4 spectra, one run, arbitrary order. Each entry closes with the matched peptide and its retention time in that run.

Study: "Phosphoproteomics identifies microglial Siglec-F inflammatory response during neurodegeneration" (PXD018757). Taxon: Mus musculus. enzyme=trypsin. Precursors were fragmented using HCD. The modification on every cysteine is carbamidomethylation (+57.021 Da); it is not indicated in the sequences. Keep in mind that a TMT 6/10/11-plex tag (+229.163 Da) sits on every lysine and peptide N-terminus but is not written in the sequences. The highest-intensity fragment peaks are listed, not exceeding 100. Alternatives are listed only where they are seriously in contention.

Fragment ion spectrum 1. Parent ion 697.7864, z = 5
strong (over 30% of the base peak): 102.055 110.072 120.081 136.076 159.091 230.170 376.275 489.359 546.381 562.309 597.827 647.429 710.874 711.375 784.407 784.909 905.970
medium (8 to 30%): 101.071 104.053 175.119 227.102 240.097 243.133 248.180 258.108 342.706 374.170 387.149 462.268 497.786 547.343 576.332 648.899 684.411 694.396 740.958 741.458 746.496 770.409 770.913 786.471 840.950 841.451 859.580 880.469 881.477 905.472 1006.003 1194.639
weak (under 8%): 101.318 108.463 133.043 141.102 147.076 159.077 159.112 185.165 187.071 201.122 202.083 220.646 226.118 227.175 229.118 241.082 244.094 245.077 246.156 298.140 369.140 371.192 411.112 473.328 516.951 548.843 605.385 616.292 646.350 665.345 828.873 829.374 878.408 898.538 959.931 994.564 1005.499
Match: QFAPIHAEAPEFIEMSVEQEILVTGIK
Est. probability: 0.99
Labelled peaks:
- 376.275: y1
- 489.359: y2
- 546.381: y3
- 647.429: y4
- 746.496: y5
- 859.580: y6
- 576.332: b3
- 786.471: b5
- 462.268: b6++
- 994.564: b7
- 497.786: b7++
- 562.309: b8++
- 1194.639: b9
- 597.827: b9++
- 646.350: b10++
- 710.874: b11++
- 784.407: b12++
- 840.950: b13++
- 905.472: b14++
- 1005.499: b16-H2O++
- 1006.003: b16-NH3++
- 159.077: TG internal
- 201.122: VT internal
- 227.102: PE internal
- 227.175: IL internal
- 229.118: VE internal
- 240.097: EQ-H2O internal
- 243.133: IE internal
- 258.108: EQ internal
- 298.140: EAP internal
- 369.140: EQE-H2O internal
- 371.192: QEI internal
- 374.170: PEF internal
- 387.149: EQE internal
- 101.071: Imm-Q
- 102.055: Imm-E
- 104.053: Imm-M
- 110.072: Imm-H
- 120.081: Imm-F
- 230.170: cleaved tag
- 711.375: b11++ isotope
- 784.909: b12++ isotope
- 841.451: b13++ isotope
- 905.970: b14++ isotope
RT (min): 239.9

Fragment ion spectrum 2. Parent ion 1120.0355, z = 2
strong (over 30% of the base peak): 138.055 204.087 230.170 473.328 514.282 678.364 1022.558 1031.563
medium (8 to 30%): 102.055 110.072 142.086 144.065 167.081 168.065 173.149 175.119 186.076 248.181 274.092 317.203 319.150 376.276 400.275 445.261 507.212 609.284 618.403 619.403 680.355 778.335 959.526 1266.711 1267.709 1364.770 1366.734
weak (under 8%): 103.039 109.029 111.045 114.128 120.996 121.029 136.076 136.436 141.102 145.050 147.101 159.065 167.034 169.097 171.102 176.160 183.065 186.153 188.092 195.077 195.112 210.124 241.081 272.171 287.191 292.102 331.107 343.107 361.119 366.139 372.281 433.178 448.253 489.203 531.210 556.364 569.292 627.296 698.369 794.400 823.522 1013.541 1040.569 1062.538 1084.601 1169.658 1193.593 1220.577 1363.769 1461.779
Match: SQS[Phospho]PS[Phospho]PPPLPEDLEK
Est. probability: 0.99
Labelled peaks:
- 376.276: y1
- 618.403: y3
- 959.526: y6
- 1169.658: y8
- 1266.711: y9
- 1363.769: y10
- 317.203: b1
- 445.261: b2
- 514.282: b3-H3PO4
- 778.335: b5-H3PO4
- 102.055: Imm-E
- 230.170: cleaved tag
- 1267.709: y9 isotope
RT (min): 139.6

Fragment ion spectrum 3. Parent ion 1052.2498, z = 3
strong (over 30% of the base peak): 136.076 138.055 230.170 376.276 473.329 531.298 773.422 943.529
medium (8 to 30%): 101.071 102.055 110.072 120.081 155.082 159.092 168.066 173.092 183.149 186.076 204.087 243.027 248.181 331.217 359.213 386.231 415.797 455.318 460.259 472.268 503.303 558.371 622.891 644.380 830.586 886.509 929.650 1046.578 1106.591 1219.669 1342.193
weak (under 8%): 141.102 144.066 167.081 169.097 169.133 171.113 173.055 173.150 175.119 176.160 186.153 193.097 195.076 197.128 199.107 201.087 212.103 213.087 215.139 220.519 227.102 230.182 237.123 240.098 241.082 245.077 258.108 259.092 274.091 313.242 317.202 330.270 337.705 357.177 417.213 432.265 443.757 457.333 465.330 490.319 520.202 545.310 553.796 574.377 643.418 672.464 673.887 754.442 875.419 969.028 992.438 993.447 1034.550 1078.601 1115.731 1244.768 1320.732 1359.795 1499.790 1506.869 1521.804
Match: ETAIELGYLTAEQFDEWVKPK
Est. probability: 0.99
Labelled peaks:
- 376.276: y1
- 473.329: y2
- 830.586: y3
- 415.797: y3++
- 929.650: y4
- 465.330: y4++
- 1115.731: y5
- 558.371: y5++
- 1244.768: y6
- 622.891: y6++
- 1359.795: y7
- 1506.869: y8
- 359.213: b1
- 460.259: b2
- 531.298: b3
- 644.380: b4
- 773.422: b5
- 886.509: b6
- 943.529: b7
- 1106.591: b8
- 1219.669: b9
- 1320.732: b10
- 455.318: y2-H2O
- 331.217: a1
- 432.265: a2
- 503.303: a3
- 1078.601: a8
- 1046.578: p-NH3+++
- 155.082: TA-H2O internal
- 171.113: LG internal
- 173.092: TA internal
- 197.128: LT-H2O internal
- 201.087: AE internal
- 215.139: LT internal
- 240.098: EQ-H2O internal
- 245.077: DE internal
- 258.108: EQ internal
- 457.333: VK internal
- 520.202: EQFD internal
- 101.071: Imm-Q
- 102.055: Imm-E
- 120.081: Imm-F
- 136.076: Imm-Y
- 159.092: Imm-W
- 230.170: cleaved tag
RT (min): 236.0

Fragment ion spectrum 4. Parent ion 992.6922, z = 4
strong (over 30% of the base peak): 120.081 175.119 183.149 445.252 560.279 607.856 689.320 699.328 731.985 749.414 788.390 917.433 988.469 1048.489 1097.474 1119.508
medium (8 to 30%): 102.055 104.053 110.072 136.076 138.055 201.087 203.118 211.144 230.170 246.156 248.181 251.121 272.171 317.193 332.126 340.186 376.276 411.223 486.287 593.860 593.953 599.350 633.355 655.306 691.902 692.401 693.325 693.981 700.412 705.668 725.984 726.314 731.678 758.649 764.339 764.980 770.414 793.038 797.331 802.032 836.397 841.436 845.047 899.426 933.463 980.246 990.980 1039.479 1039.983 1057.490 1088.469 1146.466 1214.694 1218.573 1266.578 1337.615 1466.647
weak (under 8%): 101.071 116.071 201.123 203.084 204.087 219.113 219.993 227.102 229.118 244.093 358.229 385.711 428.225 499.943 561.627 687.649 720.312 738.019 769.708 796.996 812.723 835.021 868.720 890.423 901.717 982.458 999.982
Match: QQFHSKPADS[Phospho]DS[Phospho]DDDPLEAFMAEVEDQAAR
Est. probability: 0.99
Labelled peaks:
- 175.119: y1
- 246.156: y2
- 317.193: y3
- 445.252: y4
- 560.279: y5
- 689.320: y6
- 788.390: y7
- 917.433: y8
- 988.469: y9
- 1119.508: y10
- 1266.578: y11
- 1337.615: y12
- 1466.647: y13
- 358.229: b1
- 486.287: b2
- 633.355: b3
- 770.414: b4
- 385.711: b4++
- 1214.694: b6
- 607.856: b6++
- 691.902: b8++
- 749.414: b9++
- 499.943: b9+++
- 890.423: b11++
- 593.953: b11+++
- 1146.466: b15++
- 796.996: b16+++
- 428.225: y4-NH3
- 899.426: y8-H2O
- 841.436: b11-H3PO4++
- 982.458: b13-H3PO4++
- 1097.474: b15-H3PO4++
- 183.149: PL-CO internal
- 201.087: EA internal
- 201.123: EV-CO internal
- 203.084: MA internal
- 211.144: PL internal
- 219.113: AF internal
- 229.118: EV internal
- 244.093: DQ internal
- 332.126: MAE internal
- 340.186: PLE internal
- 411.223: PLEA internal
- 101.071: Imm-Q
- 102.055: Imm-E
- 104.053: Imm-M
- 110.072: Imm-H
- 120.081: Imm-F
- 230.170: cleaved tag
- 692.401: b8++ isotope
- 797.331: b16+++ isotope
RT (min): 233.4